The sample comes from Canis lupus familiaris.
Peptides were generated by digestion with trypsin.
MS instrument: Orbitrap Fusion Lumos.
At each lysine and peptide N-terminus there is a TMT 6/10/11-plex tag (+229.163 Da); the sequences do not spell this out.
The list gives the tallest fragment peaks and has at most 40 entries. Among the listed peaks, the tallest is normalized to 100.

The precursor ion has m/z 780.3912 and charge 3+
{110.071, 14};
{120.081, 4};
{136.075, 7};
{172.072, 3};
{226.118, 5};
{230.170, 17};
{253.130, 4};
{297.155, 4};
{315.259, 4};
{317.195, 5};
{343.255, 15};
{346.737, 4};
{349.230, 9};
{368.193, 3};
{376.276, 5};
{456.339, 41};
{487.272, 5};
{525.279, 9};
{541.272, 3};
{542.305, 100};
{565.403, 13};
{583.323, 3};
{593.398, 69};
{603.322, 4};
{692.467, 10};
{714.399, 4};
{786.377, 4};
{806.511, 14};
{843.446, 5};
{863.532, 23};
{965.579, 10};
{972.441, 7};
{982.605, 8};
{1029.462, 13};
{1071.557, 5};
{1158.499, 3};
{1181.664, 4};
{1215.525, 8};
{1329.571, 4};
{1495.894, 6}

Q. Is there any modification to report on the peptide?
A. No modification to report.

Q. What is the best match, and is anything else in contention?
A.
  ILHVNGFNGEGGEEDPQAAR (almost certain, 99%)

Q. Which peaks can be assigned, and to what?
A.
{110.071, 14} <immonium H>;
{120.081, 4} <immonium F>;
{136.075, 7} <n/a>;
{172.072, 3} <int. NG>;
{226.118, 5} <int. PQ>;
{230.170, 17} <tag ion>;
{253.130, 4} <n/a>;
{297.155, 4} <int. PQA>;
{315.259, 4} <a1>;
{317.195, 5} <y3>;
{343.255, 15} <b1>;
{346.737, 4} <b4²⁺>;
{349.230, 9} <n/a>;
{368.193, 3} <int. PQAA>;
{376.276, 5} <n/a>;
{456.339, 41} <b2>;
{487.272, 5} <n/a>;
{525.279, 9} <y5-NH3>;
{541.272, 3} <n/a>;
{542.305, 100} <y5>;
{565.403, 13} <a3>;
{583.323, 3} <n/a>;
{593.398, 69} <b3>;
{603.322, 4} <n/a>;
{692.467, 10} <b4>;
{714.399, 4} <n/a>;
{786.377, 4} <y7>;
{806.511, 14} <b5>;
{843.446, 5} <n/a>;
{863.532, 23} <b6>;
{965.579, 10} <n/a>;
{972.441, 7} <y9>;
{982.605, 8} <n/a>;
{1029.462, 13} <y10>;
{1071.557, 5} <n/a>;
{1158.499, 3} <y11>;
{1181.664, 4} <b9>;
{1215.525, 8} <y12>;
{1329.571, 4} <y13>;
{1495.894, 6} <n/a>